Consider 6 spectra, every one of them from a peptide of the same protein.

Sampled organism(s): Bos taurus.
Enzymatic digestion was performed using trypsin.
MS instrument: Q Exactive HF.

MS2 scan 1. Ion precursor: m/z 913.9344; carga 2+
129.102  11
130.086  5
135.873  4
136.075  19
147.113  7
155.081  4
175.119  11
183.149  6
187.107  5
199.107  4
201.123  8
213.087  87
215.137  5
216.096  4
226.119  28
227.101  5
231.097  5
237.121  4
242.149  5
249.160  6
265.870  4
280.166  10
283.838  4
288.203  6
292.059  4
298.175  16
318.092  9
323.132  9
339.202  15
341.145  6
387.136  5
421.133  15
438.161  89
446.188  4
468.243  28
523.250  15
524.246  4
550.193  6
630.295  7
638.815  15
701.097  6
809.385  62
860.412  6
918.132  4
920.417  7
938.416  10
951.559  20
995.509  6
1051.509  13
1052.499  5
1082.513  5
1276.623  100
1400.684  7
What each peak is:
147.113 → y1
809.385 → y6
1051.509 → y8
1276.623 → y10
638.815 → y10 2+
323.132 → b3
438.161 → b4
129.102 → y1-H2O
130.086 → y1-NH3
920.417 → y7-H2O
421.133 → b4-NH3
199.107 → int EP-CO
213.087 → int PD
226.119 → int PQ
227.101 → int EP
242.149 → int QL
339.202 → int IPQ
468.243 → int PQLE
550.193 → int PC(pam)DY
136.075 → immonium Y
Likeliest peptide: (pyro)-QNPDIPQLEPC(pam)DYLK (near certain)

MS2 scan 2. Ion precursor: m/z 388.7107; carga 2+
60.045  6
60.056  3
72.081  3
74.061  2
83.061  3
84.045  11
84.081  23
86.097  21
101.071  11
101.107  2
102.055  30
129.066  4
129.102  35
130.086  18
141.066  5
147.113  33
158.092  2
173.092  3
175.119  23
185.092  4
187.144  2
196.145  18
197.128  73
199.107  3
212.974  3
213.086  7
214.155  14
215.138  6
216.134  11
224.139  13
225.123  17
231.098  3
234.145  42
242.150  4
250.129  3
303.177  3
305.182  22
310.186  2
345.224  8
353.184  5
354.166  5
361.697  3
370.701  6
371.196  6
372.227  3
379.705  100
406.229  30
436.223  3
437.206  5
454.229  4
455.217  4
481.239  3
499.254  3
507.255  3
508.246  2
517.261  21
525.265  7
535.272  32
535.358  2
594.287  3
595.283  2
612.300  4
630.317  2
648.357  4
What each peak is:
147.113 → y1
234.145 → y2
305.182 → y3
406.229 → y4
535.272 → y5
648.357 → y6
242.150 → b2
371.196 → b3
129.102 → y1-H2O
130.086 → y1-NH3
216.134 → y2-H2O
517.261 → y5-H2O
224.139 → b2-H2O
225.123 → b2-NH3
353.184 → b3-H2O
354.166 → b3-NH3
454.229 → b4-H2O
455.217 → b4-NH3
525.265 → b5-H2O
612.300 → b6-H2O
101.071 → a1
214.155 → a2
379.705 → parent-H2O 2+
173.092 → int TA
213.086 → int ET-H2O
231.098 → int ET
60.045 → immonium S
74.061 → immonium T
84.045 → immonium E-H2O
84.081 → immonium K-NH3
86.097 → immonium L/I
101.107 → immonium K
102.055 → immonium E
Likeliest peptide: QLETASK (near certain)

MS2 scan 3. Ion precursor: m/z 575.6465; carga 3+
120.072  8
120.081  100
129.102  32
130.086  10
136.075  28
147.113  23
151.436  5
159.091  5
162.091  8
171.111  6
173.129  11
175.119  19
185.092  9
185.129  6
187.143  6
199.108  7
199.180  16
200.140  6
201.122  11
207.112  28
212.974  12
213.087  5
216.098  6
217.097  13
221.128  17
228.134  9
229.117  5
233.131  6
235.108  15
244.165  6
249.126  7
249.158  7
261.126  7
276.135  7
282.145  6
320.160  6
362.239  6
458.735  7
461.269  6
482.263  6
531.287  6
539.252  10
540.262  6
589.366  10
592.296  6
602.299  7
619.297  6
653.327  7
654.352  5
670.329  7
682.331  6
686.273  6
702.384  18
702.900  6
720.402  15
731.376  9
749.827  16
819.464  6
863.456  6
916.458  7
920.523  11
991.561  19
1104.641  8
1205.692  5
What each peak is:
147.113 → y1
362.239 → y3
589.366 → y5
720.402 → y6
920.523 → y8
991.561 → y9
1104.641 → y10
1205.692 → y11
235.108 → b2
129.102 → y1-H2O
130.086 → y1-NH3
217.097 → b2-H2O
207.112 → a2
171.111 → int PT-CO
173.129 → int TV-CO
185.092 → int SP
185.129 → int IA
199.108 → int PT
200.140 → int NL-CO
201.122 → int TV
228.134 → int NL
120.081 → immonium F
Likeliest peptide: FSSPTTIATVMNLSKK (near certain)

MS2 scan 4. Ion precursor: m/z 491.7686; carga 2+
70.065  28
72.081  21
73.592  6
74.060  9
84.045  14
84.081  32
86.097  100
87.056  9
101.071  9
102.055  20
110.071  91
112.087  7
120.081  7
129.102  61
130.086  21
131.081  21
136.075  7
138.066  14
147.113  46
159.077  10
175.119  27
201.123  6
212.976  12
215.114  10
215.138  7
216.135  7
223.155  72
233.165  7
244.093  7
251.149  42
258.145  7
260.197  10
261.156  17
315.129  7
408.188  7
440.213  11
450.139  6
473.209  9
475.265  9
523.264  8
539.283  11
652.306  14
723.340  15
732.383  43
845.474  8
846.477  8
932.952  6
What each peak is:
147.113 → y1
260.197 → y2
732.383 → y7
845.474 → y8
251.149 → b2
523.264 → b5
652.306 → b6
723.340 → b7
129.102 → y1-H2O
130.086 → y1-NH3
223.155 → a2
131.081 → int SA-CO
159.077 → int SA
201.123 → int IS
244.093 → int NE
315.129 → int ANE
84.045 → immonium E-H2O
84.081 → immonium K-NH3
86.097 → immonium L/I
87.056 → immonium N
102.055 → immonium E
110.071 → immonium H
846.477 → y8 isotope
Likeliest peptide: HISANEALK (near certain)

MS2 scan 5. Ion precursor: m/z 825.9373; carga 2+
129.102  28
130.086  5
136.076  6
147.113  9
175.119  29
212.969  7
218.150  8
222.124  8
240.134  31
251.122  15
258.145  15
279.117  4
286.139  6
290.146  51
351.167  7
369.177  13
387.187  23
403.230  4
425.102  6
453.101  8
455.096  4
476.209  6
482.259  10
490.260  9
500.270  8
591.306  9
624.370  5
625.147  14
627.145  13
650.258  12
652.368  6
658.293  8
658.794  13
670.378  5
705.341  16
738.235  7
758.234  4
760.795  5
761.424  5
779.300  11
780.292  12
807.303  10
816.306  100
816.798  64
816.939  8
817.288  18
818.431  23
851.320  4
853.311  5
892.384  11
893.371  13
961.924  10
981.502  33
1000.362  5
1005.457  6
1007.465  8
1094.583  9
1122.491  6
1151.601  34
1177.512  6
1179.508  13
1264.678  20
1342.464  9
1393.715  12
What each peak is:
147.113 → y1
218.150 → y2
403.230 → y4
490.260 → y5
591.306 → y6
705.341 → y7
818.431 → y8
981.502 → y9
1094.583 → y10
1151.601 → y11
1264.678 → y12
1393.715 → y13
761.424 → y14 2+
258.145 → b2
387.187 → b3
500.270 → b4
670.378 → b6
129.102 → y1-H2O
130.086 → y1-NH3
240.134 → b2-H2O
369.177 → b3-H2O
482.259 → b4-H2O
652.368 → b6-H2O
816.939 → parent-H2O 2+
136.076 → immonium Y
Likeliest peptide: EKELGLYLNTSGQAK (near certain)

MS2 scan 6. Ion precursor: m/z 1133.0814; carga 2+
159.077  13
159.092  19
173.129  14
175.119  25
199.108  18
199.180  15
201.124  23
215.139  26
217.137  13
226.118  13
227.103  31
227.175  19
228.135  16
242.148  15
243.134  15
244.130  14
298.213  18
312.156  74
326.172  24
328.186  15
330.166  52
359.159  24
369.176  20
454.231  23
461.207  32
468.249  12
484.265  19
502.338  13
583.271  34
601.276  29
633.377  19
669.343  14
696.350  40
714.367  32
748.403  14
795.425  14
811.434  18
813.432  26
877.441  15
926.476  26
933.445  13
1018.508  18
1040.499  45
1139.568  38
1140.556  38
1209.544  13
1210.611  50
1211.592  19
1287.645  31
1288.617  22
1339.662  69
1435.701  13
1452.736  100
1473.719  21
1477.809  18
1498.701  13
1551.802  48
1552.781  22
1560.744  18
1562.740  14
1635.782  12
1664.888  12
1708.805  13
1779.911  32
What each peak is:
502.338 → y4
633.377 → y5
748.403 → y6
877.441 → y7
1040.499 → y8
1139.568 → y9
1210.611 → y10
1339.662 → y11
1452.736 → y12
1551.802 → y13
1664.888 → y14
1779.911 → y15
243.134 → b2
330.166 → b3
601.276 → b6
714.367 → b7
813.432 → b8
1435.701 → y12-NH3
312.156 → b3-H2O
369.176 → b4-H2O
468.249 → b5-H2O
583.271 → b6-H2O
696.350 → b7-H2O
795.425 → b8-H2O
215.139 → a2
173.129 → int LS-CO
201.124 → int LS
226.118 → int SGV-H2O
228.135 → int NL
244.130 → int SGV
328.186 → int VDL
Likeliest peptide: ELSGVDLVIEAVYEDMNLKK (very likely)

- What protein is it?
  Peroxisomal bifunctional enzyme (EHHADH, A0AAA9SND8).

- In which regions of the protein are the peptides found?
  HISANEALK (157-165), EKELGLYLNTSGQAK (252-266), QLETASK (332-338), ELSGVDLVIEAVYEDMNLKK (371-390), FSSPTTIATVMNLSKK (450-465), QNPDIPQLEPCDYLK (685-699).

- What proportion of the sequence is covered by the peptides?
  The covered part amounts to 82 of 723 residues (11%).